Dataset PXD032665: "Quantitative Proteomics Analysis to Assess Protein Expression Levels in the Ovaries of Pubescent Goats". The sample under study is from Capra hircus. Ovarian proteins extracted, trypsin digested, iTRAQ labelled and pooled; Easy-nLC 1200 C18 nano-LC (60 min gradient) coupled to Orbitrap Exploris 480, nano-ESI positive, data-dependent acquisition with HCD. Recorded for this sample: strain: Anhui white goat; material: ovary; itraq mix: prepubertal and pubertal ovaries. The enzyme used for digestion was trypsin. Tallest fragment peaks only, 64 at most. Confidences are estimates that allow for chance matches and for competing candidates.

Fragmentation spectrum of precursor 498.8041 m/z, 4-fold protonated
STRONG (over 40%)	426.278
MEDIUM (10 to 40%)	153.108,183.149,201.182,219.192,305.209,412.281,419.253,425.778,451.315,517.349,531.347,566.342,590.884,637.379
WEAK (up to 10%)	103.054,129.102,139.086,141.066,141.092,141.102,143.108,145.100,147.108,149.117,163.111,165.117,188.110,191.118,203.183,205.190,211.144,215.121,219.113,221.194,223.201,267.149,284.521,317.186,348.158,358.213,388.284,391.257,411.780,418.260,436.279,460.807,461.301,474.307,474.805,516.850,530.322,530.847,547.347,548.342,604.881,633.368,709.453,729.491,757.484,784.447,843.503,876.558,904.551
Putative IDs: {"(itraq8)-NK(itraq8)PLFFADK(itraq8)": 0.99}
Modified residues: an iTRAQ 8-plex tag on the N-terminus, an iTRAQ 8-plex tag on K2 and an iTRAQ 8-plex tag on K9
Elemental formula: C73[13C]21H150N21[15N]3O22
Calculated monoisotopic mass: 1991.1972 Da
Intensity explained: 52%
Cleavages seen: 8 of 8
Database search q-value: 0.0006
Neutral mass: 1991.187 Da
Fragment assignments: y1 = 451.315, y2 = 566.342, y3 = 637.379, y4 = 784.447, b1 = 419.253, b2^2+ = 426.278, b3^2+ = 474.805, b4^2+ = 531.347, b5^2+ = 604.881, a1 = 391.257, PL-28 internal = 183.149, FA-28 internal = 191.118, PL internal = 211.144, FA internal = 219.113, PLF internal = 358.213, intact tag = 305.209